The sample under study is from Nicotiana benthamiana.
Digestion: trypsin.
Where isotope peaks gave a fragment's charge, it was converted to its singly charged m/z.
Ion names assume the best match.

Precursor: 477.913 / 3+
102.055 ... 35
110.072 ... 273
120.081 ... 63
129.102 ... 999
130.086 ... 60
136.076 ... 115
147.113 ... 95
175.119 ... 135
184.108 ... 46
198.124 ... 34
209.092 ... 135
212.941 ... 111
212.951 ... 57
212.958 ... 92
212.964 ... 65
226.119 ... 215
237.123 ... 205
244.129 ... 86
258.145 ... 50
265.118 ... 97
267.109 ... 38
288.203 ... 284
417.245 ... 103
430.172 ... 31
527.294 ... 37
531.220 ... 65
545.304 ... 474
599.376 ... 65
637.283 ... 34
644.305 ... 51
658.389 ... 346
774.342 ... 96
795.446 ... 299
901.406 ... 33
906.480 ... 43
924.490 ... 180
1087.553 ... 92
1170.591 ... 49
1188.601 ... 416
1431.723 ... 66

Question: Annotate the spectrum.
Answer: y1 (175.119), y2 (288.203), y3 (417.245), y4 (545.304), y5 (658.389), y6 (795.446), y7 (924.490), y8 (1087.553), y9 (1188.601), b2 (244.129), b5 (637.283), b6 (774.342), y4-18 (527.294), y7-18 (906.480), y9-18 (1170.591), b2-18 (226.119), precursor (1431.723), int TY-28 (237.123), int TY (265.118), int EH (267.109), int YEH (430.172), int TYEH (531.220), imm E (102.055), imm H (110.072), imm Y (136.076)

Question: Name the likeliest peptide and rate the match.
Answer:
1. DKTYEHIQELR [firm, 99%]

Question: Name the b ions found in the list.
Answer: b2, b5 and b6.

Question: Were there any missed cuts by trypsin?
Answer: Missed after K2; count 1.

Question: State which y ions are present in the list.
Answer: y1, y2, y3, y4, y5, y6, y7, y8 and y9.